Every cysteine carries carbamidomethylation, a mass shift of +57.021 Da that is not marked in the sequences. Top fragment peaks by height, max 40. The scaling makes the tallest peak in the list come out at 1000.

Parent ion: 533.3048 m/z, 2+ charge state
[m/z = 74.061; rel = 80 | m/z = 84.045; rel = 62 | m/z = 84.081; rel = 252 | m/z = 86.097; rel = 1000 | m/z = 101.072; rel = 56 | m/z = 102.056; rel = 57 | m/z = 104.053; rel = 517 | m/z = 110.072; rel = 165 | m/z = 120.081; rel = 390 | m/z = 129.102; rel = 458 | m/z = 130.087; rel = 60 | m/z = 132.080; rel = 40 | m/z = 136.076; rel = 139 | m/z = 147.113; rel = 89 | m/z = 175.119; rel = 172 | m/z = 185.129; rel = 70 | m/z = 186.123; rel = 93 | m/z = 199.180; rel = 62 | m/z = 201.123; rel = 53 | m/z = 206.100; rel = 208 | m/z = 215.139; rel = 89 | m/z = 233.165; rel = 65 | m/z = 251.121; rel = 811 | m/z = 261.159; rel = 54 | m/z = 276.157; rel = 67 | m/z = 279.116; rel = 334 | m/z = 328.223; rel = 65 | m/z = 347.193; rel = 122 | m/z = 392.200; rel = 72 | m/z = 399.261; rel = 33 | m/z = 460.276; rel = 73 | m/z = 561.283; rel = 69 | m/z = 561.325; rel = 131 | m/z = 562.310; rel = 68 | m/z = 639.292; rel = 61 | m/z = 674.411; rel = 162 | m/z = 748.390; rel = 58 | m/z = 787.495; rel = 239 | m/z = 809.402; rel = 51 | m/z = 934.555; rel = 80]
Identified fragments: 74.061: imm T, 84.045: imm E-H2O, 84.081: imm K-NH3, 86.097: imm L/I, 102.056: imm E, 104.053: imm M, 120.081: imm F, 129.102: y1-H2O, 130.087: y1-NH3, 147.113: y1, 185.129: internal LA, 215.139: internal IT, 233.165: internal FL-CO, 251.121: a2, 261.159: internal FL, 276.157: y2, 279.116: b2, 328.223: internal LIT, 347.193: y3, 392.200: b3, 399.261: internal ITLA, 460.276: y4, 561.325: y5, 674.411: y6, 787.495: y7, 934.555: y8
Interpretation: MFLITLAEK
Probability correct: 0.99
Alternative assignments: none in contention
Mods: none; Formula: C50H84N10O13S; Precursor mass error: +1.0 ppm; Share of listed intensity explained: 81%; Backbone bonds with an ion: 8 of 8; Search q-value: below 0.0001; From protein: Type II/IV secretion system protein (MXAN_3107, Q1D7R3); Protein's organism: Myxococcus xanthus

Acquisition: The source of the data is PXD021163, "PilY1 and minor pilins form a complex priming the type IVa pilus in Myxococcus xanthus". The sample analysed here came from Myxococcus xanthus DK 1622. Sample details: strain: DK1622 derivative. Digest: trypsin. Note that the instrument was Q Exactive.